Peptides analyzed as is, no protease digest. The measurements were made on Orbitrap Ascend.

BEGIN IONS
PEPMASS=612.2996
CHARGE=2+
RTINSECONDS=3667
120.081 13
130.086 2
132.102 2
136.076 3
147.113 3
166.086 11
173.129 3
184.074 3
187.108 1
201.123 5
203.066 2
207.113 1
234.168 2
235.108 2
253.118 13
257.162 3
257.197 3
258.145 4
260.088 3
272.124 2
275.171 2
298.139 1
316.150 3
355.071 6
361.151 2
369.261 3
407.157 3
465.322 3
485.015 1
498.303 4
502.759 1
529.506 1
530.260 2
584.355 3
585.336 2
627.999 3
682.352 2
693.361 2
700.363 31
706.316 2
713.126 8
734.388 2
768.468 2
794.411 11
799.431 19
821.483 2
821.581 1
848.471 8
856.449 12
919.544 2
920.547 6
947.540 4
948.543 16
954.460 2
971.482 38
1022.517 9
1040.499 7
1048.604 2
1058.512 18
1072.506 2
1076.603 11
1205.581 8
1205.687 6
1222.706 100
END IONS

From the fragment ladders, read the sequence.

The precursor is at m/z 612.2996, its charge is 2+, and its neutral mass is 1222.585 Da.

Start at 1.007 (a proton) and follow the b series from the N-terminus:
b? 369.261: +368.254 = a gap, not read here
b? 498.303: +129.042 = E
b? 585.336: +87.033 = S
b? 700.363: +115.027 = D
b? 799.431: +99.068 = V
b? 856.449: +57.018 = G
b? 971.482: +115.033 = D
b? 1058.512: +87.030 = S
MH+ less water exceeds the last b ion by 147.07, corresponding to F

So far the sequence reads [gap 368.254]ESDVGDSF, with masses in place of the unread parts.

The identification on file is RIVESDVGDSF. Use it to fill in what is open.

- RIV: calculated 368.254, observed 368.254
The whole peptide comes to 1222.583 Da, against 1222.585 measured.

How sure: confident
Peak assignments: immonium F at 120.081 | y1 at 166.086 | y2-H2O at 235.108 | y2 at 253.118 | int(GDS) at 260.088 | int(DVG) at 272.124 | int(VES-H2O) at 298.139 | int(VES) at 316.150 | b3 at 369.261 | y4-H2O at 407.157 | b4 at 498.303 | b5 at 585.336 | b6-H2O at 682.352 | b6 at 700.363 | b7 at 799.431 | b8 at 856.449 | b9-NH3 at 954.460 | b9 at 971.482 | b10-H2O at 1040.499 | b10 at 1058.512